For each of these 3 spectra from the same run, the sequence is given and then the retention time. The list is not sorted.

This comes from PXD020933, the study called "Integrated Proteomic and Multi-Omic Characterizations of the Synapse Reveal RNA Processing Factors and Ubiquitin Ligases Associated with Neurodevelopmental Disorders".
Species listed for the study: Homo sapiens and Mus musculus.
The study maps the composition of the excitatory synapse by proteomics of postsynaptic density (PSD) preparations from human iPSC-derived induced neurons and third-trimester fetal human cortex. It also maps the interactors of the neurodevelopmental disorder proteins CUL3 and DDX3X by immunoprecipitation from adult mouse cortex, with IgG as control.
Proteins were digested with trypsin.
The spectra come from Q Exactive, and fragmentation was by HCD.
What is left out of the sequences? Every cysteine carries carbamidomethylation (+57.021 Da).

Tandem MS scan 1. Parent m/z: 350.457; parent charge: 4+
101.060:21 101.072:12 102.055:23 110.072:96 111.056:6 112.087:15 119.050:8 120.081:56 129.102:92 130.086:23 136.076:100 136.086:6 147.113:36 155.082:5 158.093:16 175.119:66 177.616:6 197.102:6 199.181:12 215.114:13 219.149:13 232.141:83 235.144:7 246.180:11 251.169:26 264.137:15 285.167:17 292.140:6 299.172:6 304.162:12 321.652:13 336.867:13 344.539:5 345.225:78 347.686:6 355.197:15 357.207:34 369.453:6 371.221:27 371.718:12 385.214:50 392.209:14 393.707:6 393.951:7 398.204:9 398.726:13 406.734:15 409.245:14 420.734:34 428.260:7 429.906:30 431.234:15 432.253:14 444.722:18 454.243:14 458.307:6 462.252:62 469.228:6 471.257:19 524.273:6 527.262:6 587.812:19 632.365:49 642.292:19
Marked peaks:
* 110.072 = immonium H
* 232.141 = y(2)
* 345.225 = y(3)
* 175.119 = y(1)
* 462.252 = b(9)-H2O^2+
* 385.214 = b(7)^2+
* 632.365 = b(6)
* 420.734 = b(8)^2+
* 471.257 = b(9)^2+
* 285.167 = b(3)
* 158.093 = y(1)-NH3
* 112.087 = immonium R-NH3
* 215.114 = y(2)-NH3
* 458.307 = y(4)
* 197.102 = b(2)-NH3
Call: GRAPLHHATLLGR, confident
Retention time: 18.0 min

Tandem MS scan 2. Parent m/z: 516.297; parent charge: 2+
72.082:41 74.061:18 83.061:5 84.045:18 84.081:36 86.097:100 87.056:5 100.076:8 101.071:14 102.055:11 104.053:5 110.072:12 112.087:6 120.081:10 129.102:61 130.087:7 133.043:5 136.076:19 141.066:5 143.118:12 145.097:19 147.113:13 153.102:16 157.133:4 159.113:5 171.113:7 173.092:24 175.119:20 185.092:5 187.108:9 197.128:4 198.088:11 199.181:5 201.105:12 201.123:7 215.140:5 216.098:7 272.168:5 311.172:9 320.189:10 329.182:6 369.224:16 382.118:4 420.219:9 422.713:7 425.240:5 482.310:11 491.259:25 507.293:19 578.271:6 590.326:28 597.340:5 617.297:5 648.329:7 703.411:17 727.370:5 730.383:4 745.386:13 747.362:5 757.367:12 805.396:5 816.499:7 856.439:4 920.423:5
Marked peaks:
* 86.097 = immonium L/I
* 72.082 = immonium V
* 590.326 = y(6)
* 491.259 = y(5)
* 175.119 = y(1)
* 507.293 = precursor-H2O^2+
* 84.045 = immonium Q-NH3
* 703.411 = y(7)
* 101.071 = a(1)
* 198.088 = b(2)-H2O
* 311.172 = b(3)-H2O
* 420.219 = y(4)
* 816.499 = y(8)
* 216.098 = b(2)
* 329.182 = b(3)
* 112.087 = immonium R-NH3
* 425.240 = b(4)-NH3
Call: QSIIVAASSR, confident
Likely co-fragmented peptide: TAVCDIPPR [z=2] - b(2) 173.092, y(3) 369.224, y(4) 482.310, y(5) 597.340, y(6) 757.367, y(7) 856.439
Retention time: 31.3 min

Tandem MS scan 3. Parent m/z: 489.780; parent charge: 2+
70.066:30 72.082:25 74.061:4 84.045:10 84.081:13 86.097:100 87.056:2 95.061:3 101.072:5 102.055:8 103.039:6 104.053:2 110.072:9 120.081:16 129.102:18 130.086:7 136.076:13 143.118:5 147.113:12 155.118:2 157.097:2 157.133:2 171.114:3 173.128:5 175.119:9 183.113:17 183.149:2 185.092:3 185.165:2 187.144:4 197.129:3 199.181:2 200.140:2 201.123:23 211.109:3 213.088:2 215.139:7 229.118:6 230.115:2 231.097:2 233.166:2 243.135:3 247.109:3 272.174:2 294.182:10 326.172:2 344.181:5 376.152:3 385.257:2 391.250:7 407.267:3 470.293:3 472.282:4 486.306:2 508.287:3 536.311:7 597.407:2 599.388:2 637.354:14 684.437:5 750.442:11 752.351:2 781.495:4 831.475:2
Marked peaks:
* 86.097 = immonium L/I
* 72.082 = immonium V
* 201.123 = a(2)
* 129.102 = y(1)-H2O
* 120.081 = immonium F
* 637.354 = y(5)
* 84.081 = immonium K-NH3
* 147.113 = y(1)
* 750.442 = y(6)
* 84.045 = immonium E-H2O
* 294.182 = y(2)
* 102.055 = a(1)
* 215.139 = internal LT
* 536.311 = y(4)
* 130.086 = y(1)-NH3
* 229.118 = b(2)
* 344.181 = internal LTE
* 74.061 = immonium T
* 187.144 = internal LT-CO
* 211.109 = b(2)-H2O
* 407.267 = y(3)
* 243.135 = internal EI
* 197.129 = internal LT-H2O
* 326.172 = internal LTE-H2O
* 231.097 = internal TE
* 213.088 = internal TE-H2O
Call: EVLTEIFK, confident
Retention time: 60.9 min